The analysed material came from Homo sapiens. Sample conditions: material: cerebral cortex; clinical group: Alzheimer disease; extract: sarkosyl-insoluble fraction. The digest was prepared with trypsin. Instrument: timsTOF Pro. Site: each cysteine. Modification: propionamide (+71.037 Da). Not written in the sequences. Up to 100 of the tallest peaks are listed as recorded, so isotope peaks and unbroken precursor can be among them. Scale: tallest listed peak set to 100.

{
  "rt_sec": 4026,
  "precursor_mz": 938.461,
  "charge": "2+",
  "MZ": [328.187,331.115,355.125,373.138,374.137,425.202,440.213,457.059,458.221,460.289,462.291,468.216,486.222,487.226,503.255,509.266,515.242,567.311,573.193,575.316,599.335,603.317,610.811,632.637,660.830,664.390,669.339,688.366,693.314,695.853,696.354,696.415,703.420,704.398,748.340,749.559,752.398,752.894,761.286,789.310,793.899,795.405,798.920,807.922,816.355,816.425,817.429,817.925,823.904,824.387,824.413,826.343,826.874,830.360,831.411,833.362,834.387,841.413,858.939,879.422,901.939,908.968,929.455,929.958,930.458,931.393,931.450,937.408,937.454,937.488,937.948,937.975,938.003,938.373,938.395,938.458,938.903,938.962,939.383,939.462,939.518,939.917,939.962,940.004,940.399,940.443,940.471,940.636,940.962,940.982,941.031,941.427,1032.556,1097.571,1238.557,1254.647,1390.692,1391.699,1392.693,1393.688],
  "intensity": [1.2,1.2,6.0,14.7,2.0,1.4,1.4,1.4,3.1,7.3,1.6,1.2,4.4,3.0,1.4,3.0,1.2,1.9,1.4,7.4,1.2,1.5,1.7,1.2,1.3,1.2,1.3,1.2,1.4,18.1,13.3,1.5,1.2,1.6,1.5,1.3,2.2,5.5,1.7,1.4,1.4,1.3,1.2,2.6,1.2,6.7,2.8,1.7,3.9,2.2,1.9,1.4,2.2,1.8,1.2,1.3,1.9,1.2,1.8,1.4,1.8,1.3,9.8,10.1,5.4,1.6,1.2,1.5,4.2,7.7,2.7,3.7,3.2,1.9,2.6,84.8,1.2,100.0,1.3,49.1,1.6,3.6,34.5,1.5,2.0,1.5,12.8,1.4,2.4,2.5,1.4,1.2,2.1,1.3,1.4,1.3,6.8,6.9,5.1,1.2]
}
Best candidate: EDQLPSCESLKDTIAR [0.99]
Mods: only the fixed ones; Elemental formula: C77H130N22O30S; Share of listed intensity explained: 73%; Cleavages seen: 7 of 15; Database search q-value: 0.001; Protein: Phosphoglycerate mutase 1 (PGAM1, P18669); Position in protein: 147-162; Organism: Homo sapiens; Termini: one end was not made by the enzyme
What each peak is: 355.13 (b3-H2O) | 373.14 (b3) | 374.14 (b3 iso1) | 460.29 (y4) | 468.22 (b4-H2O) | 486.22 (b4) | 487.23 (b4 iso1) | 575.32 (y5) | 695.85 (y12++) | 696.35 (y12++ iso1) | 703.42 (y6) | 752.40 (y13++) | 807.92 (y14-NH3++) | 816.43 (y14++) | 826.34 (b7-H2O) | 929.46 (parent-H2O++) | 929.96 (parent-H2O++ iso1) | 930.46 (parent-H2O++ iso2) | 938.46 (parent++) | 938.96 (parent++ iso1) | 939.46 (parent++ iso2) | 939.96 (parent++ iso3) | 1032.56 (y9) | 1390.69 (y12) | 1391.70 (y12 iso1) | 1392.69 (y12 iso2) | 1393.69 (y12 iso3)